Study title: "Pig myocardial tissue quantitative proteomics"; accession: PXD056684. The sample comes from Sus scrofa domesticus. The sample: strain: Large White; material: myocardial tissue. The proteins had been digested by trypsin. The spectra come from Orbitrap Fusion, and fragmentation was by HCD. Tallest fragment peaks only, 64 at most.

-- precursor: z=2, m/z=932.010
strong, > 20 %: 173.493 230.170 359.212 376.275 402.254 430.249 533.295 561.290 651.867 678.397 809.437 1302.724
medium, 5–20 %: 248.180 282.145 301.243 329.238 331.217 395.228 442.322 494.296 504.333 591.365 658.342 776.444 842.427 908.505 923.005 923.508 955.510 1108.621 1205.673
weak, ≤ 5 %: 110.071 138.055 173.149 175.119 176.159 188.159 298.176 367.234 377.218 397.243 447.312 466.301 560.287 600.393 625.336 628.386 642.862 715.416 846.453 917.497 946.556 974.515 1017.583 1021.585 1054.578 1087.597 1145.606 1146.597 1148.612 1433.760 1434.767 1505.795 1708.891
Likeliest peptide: [TMT6plex]-EAMPPSIVMSSQK[TMT6plex]
How sure: 0.99
Modified residues: a TMT 6/10/11-plex tag on the N-terminus and a TMT 6/10/11-plex tag on K13
Elemental formula: C75[13C]8H141N17[15N]2O24S2
Explained intensity: 81%
Bonds covered: 12 of 12
Protein's organism: Sus scrofa
Precursor neutral mass: 1862.005 Da
Residues whose order the peaks leave open: none
Peak identities: {"230.170": "whole tag", "282.145": "internal PPS", "298.176": "internal PSI", "331.217": "a1", "359.212": "b1", "376.275": "y1", "395.228": "internal PPSI", "397.243": "internal PSIV", "402.254": "a2", "430.249": "b2", "494.296": "internal PPSIV", "504.333": "y2", "533.295": "a3", "561.290": "b3", "591.365": "y3", "625.336": "internal PPSIVM", "642.862": "y10-H2O++", "651.867": "y10++", "658.342": "b4", "678.397": "y4", "809.437": "y5", "842.427": "b6", "908.505": "y6", "923.005": "prec-H2O++", "923.508": "prec-H2O++ isotope", "955.510": "b7", "1021.585": "y7", "1054.578": "b8", "1108.621": "y8", "1205.673": "y9", "1302.724": "y10", "1433.760": "y11", "1434.767": "y11 isotope"}